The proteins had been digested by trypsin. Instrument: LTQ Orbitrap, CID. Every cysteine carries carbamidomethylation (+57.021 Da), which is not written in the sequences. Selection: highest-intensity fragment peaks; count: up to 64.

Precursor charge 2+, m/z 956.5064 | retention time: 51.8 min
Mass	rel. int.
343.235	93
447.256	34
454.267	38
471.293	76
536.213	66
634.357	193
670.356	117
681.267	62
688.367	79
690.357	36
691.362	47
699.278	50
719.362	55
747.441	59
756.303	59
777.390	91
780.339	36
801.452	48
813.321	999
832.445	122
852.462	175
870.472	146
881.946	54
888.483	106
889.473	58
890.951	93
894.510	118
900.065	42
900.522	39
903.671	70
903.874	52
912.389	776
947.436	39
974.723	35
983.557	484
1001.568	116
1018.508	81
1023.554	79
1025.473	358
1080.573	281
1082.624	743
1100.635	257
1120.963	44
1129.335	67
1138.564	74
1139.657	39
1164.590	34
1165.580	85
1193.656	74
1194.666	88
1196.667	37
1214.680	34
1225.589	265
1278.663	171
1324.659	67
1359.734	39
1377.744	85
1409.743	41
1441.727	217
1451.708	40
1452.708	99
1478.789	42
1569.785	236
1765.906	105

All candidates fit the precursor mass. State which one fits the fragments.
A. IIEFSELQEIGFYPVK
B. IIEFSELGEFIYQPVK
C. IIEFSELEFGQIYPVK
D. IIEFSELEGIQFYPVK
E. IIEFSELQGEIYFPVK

B
b and y ions matched to peaks: 8 for A, 18 for B, 10 for C, 10 for D and 8 for E.

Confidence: 99%
Assigned peaks: 1080.573: y9 | 1569.785: b13 | 1441.727: b12 | 634.357: y5 | 1278.663: b11 | 832.445: b7 | 894.510: y7 | 1765.906: b15 | 343.235: y3 | 1194.666: y10 isotope | 1165.580: b10 | 1018.508: b9 | 1023.554: y8 | 471.293: y4 | 1193.656: y10 | 747.441: y6 | 889.473: b8 | 719.362: b6 | 1409.743: y12 | 454.267: y4-NH3